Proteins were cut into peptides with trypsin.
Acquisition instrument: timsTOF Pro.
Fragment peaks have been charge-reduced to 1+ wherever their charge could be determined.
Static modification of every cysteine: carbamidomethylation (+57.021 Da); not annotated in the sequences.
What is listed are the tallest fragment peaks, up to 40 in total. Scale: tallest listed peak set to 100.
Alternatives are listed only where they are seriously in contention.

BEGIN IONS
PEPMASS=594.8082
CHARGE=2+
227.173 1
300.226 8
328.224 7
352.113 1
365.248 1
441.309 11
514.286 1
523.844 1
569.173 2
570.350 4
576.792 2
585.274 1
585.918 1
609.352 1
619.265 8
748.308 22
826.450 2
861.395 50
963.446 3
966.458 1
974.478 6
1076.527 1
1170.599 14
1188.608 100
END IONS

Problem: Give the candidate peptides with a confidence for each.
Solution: K(hib)LLEGEEER (confidence 90%)

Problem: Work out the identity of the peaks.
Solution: 619.265 [y5], 748.308 [y6], 861.395 [y7], 974.478 [y8], 328.224 [b2], 441.309 [b3], 570.350 [b4], 609.352 [b5-H2O], 300.226 [a2], 1188.608 [precursor]